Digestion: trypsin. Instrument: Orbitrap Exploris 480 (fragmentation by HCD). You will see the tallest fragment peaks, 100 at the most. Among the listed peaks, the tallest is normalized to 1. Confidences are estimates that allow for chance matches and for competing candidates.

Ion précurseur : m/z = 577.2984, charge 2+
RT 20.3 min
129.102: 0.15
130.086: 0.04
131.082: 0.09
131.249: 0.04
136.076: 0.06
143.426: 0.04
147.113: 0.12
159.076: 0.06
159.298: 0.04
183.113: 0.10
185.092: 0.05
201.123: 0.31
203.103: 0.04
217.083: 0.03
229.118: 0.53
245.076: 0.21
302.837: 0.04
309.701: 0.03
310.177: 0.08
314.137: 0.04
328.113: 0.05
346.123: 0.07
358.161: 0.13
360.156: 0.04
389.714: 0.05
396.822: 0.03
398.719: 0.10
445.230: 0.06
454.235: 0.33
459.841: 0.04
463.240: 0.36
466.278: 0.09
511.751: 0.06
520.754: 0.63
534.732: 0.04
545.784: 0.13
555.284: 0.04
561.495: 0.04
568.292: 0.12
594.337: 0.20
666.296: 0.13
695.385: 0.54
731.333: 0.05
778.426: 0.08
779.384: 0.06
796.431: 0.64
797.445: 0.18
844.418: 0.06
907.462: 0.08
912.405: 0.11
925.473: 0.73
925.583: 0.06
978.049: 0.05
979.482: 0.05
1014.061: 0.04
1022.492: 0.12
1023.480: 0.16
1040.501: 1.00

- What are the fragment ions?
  {"129.102": "y(1)-18", "130.086": "y(1)-17", "136.076": "Y immonium", "147.113": "y(1)", "185.092": "int(TT-18)", "201.123": "a(2)", "203.103": "int(TT)", "217.083": "int(DE-28)", "229.118": "b(2)", "245.076": "int(DE)", "310.177": "y(2)", "328.113": "int(DET-18)", "346.123": "int(DET)", "358.161": "b(3)", "389.714": "y(6)-18^2", "398.719": "y(6)^2", "454.235": "y(7)-18^2", "463.240": "y(7)^2", "466.278": "y(3)", "511.751": "y(8)-18^2", "520.754": "y(8)^2", "568.292": "prec-18^2", "594.337": "y(4)", "695.385": "y(5)", "778.426": "y(6)-18", "796.431": "y(6)", "844.418": "b(7)", "907.462": "y(7)-18", "925.473": "y(7)", "1022.492": "y(8)-18", "1023.480": "y(8)-17", "1040.501": "y(8)"}

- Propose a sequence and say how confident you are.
  IDETTQRYK
Reliability: near certain, 99%

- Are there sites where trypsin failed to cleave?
  Uncut after R7; total 1.

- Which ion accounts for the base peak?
  The peak at m/z 1040.501 belongs to y(8), i.e. the last 8 residues (DETTQRYK), charge 1+.